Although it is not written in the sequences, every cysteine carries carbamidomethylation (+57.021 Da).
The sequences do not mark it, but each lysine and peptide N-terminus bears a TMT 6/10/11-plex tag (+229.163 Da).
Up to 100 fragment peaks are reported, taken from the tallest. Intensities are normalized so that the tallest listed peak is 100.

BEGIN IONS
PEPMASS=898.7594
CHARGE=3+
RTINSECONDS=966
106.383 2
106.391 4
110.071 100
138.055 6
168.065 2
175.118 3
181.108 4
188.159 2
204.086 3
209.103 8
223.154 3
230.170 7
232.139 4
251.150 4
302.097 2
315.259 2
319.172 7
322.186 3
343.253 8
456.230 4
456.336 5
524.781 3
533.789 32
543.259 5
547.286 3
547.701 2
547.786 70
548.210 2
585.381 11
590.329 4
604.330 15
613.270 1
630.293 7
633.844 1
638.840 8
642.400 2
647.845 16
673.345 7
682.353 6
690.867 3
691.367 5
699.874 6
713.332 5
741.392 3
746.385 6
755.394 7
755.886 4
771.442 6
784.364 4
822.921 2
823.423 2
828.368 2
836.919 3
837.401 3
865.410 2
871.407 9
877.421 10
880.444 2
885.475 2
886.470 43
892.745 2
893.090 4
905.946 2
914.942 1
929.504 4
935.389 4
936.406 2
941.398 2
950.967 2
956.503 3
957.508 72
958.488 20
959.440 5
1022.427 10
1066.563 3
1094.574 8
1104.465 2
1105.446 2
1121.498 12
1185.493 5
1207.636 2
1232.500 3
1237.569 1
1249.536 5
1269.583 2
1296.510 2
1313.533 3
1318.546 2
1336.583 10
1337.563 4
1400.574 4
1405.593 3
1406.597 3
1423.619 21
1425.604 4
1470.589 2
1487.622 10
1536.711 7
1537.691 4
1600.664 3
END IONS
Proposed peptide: LLEGEDAHISSQYSSAM(ox)SSHSGR (confident)
Mods: oxidation on M17
Calculated mass: 2693.2554 Da
Matched intensity: 75%
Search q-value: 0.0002
Explained peaks: y1 (175.118), y2 (232.139), y3 (319.172), y4 (456.230), y5 (543.259), y6 (630.293), y9 (935.389), y10 (1022.427), y11 (1185.493), y13 (1400.574), y14 (1487.622), b1 (343.253), b2 (456.336), b3 (585.381), b4 (642.400), b5 (771.442), b6 (886.470), b7 (957.508), b8 (1094.574), b8²⁺ (547.786), b9 (1207.636), b9²⁺ (604.330), b10²⁺ (647.845), b11²⁺ (691.367), b12²⁺ (755.394), b13²⁺ (836.919), b14²⁺ (880.444), y6-NH3 (613.270), y7-CH4SO (713.332), y8-CH4SO (784.364), y11-CH4SO (1121.498), y12-NH3 (1296.510), y13-CH4SO (1336.583), y14-CH4SO (1423.619), y14-NH3 (1470.589), b10-H2O²⁺ (638.840), b11-H2O²⁺ (682.353), b12-H2O²⁺ (746.385), b15-H2O²⁺ (914.942), b16-NH3²⁺ (950.967), a1 (315.259), a8 (1066.563), parent-CH4SO³⁺ (877.421), parent-H2O³⁺ (892.745), parent-NH3³⁺ (893.090), int. AH-CO (181.108), int. AH (209.103), int. HI-CO (223.154), int. HI (251.150), int. GED (302.097), int. AHI (322.186), immonium H (110.071), intact tag (230.170)

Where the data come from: Species of origin: Gallus gallus. Conditions of this sample: strain: specific-pathogen-free chicken; material: bursa of Fabricius; fraction: 5. Proteolytic enzyme: trypsin. Instrument: Q Exactive Plus (fragmentation by HCD).